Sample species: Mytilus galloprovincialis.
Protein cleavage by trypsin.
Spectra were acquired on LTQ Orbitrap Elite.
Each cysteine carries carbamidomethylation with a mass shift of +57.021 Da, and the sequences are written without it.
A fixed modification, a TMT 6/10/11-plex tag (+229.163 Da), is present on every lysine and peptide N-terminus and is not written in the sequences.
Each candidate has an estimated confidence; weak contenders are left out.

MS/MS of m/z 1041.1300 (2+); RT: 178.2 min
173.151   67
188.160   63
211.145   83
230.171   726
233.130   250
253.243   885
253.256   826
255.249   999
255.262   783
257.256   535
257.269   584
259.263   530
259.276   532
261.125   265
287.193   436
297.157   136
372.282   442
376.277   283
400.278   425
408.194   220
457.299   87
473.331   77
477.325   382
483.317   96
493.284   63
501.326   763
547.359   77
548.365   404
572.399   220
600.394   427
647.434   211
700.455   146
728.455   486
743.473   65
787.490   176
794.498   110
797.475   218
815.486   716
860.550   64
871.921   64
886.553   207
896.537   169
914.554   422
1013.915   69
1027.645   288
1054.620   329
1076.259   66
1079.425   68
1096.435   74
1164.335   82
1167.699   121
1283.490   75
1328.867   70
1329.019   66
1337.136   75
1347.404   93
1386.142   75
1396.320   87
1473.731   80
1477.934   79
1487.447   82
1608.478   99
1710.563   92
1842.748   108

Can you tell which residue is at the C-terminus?
Lysine, K.

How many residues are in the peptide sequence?
Number of residues: 15.

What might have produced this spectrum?
- GITVQSVLPYFVATK (confidence 0.99)

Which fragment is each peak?
211.145,internal-LP
230.171,tag ion
233.130,internal-PY-28
261.125,internal-PY
287.193,b1
372.282,a2
376.277,y1
400.278,b2
408.194,internal-PYF
473.331,a3
477.325,y2
483.317,b3-18
501.326,b3
548.365,y3
572.399,a4
600.394,b4
647.434,y4
700.455,a5
728.455,b5
787.490,a6
794.498,y5
797.475,b6-18
815.486,b6
896.537,b7-18
914.554,b7
1027.645,b8
1054.620,y7
1167.699,y8